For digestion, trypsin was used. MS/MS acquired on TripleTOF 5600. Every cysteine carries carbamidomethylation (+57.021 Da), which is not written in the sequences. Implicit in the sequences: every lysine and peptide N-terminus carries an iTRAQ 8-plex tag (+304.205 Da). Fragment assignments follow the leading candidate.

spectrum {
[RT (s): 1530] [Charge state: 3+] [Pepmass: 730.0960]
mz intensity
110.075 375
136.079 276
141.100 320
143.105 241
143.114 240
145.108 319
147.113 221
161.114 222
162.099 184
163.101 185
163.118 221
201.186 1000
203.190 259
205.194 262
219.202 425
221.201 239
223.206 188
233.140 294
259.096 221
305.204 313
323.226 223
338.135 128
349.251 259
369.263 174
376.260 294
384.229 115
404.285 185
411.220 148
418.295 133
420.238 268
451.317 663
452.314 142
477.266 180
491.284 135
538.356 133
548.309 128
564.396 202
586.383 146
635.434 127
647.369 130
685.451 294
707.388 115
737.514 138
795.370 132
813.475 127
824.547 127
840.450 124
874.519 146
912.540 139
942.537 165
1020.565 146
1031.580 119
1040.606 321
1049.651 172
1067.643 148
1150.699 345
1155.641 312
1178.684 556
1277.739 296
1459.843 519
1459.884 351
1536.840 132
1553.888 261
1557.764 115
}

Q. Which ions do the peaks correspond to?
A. 451.317 is y1 +K, 564.396 is y2 +L, 635.434 is y3 +A, 737.514 is b1 +K, 369.263 is b1^2, 824.547 is b2 +S, 1049.651 is b4 +PQ, 1178.684 is b5 +E, 1553.888 is b8 +VFE, 1536.840 is b8-NH3, 1150.699 is a5

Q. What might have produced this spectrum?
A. KSPQEVFEALK
Reliability: 0.98

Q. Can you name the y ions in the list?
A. y1, y2 and y3.